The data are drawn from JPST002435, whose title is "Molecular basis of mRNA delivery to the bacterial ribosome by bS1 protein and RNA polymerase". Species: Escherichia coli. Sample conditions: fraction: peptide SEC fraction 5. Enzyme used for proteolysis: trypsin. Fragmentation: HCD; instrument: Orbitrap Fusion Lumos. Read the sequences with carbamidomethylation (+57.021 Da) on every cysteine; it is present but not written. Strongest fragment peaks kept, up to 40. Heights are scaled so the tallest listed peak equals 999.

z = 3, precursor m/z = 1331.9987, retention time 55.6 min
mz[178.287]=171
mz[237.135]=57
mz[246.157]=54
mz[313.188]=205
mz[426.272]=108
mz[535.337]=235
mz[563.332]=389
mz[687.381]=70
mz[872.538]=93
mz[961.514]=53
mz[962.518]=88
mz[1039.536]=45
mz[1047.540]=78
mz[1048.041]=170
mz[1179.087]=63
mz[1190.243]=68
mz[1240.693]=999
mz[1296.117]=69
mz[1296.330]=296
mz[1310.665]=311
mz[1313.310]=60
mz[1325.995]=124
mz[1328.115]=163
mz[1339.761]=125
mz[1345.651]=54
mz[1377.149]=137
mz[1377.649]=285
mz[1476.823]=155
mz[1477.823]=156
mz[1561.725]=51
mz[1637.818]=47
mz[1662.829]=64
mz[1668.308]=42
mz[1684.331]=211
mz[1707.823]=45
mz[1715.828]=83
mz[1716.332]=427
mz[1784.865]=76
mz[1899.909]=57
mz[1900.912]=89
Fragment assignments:
mz,ion
237.135,internal VH
246.157,y2
313.188,b3
426.272,b4
535.337,a5
563.332,b5
687.381,y6
872.538,b8
961.514,y17++
1047.540,y19++
1048.041,y19++ iso1
1240.693,y11
1325.995,precursor-NH3+++
1339.761,y12
1377.149,b25++
1377.649,b25++ iso1
1476.823,y13
1477.823,y13 iso1
1637.818,b15
1715.828,y31++
1716.332,y31++ iso1
1899.909,b17
1900.912,b17 iso1
Peptide matches:
- AIQLHPLVCAAYNADFDGDQM(ox)AVHVPLTLEAQLEAR with an M+1 precursor: 55%
- AIQLHPLVCAAYNADFDGDQ(deam)M(ox)AVHVPLTLEAQLEAR: 10%
- none of these: 35%